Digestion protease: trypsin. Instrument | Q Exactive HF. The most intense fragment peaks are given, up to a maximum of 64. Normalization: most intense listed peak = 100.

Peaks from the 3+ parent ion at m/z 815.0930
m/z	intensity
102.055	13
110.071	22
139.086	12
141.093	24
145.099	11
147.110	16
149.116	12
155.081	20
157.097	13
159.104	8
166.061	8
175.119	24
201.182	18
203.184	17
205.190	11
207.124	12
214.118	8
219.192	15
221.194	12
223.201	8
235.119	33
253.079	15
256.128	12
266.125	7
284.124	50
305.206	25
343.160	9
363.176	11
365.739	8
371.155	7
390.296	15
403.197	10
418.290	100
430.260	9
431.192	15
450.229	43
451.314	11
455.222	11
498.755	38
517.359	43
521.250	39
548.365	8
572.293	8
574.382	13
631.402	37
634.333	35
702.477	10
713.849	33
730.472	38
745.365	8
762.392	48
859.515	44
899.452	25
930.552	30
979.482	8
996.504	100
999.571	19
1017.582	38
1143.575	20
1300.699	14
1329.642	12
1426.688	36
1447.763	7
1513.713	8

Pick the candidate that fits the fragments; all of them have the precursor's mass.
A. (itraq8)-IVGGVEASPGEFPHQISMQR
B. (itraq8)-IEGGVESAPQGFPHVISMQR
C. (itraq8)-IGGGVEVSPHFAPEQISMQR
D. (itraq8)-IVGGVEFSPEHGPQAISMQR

Answer: A

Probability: 99%
Assignments: 102.055 imm(E), 110.071 imm(H), 155.081 PG internal, 157.097 VG internal, 175.119 y1, 207.124 PH-CO internal, 214.118 VGG internal, 235.119 PH internal, 256.128 ASP internal, 266.125 HQ internal, 284.124 PGE internal, 343.160 GGVE internal, 363.176 PHQ internal, 371.155 SPGE internal, 390.296 a1, 418.290 b1, 431.192 PGEF internal, 450.229 y7++, 498.755 y8++, 517.359 b2, 521.250 y4, 572.293 y9++, 574.382 b3, 631.402 b4, 634.333 y5, 702.477 a5, 713.849 y12++, 730.472 b5, 745.365 y6-NH3, 762.392 y6, 859.515 b6, 899.452 y7, 930.552 b7, 979.482 y8-NH3, 996.504 y8, 999.571 b8-H2O, 1017.582 b8, 1143.575 y9, 1300.699 b11, 1329.642 y11, 1426.688 y12, 1447.763 b12, 1513.713 y13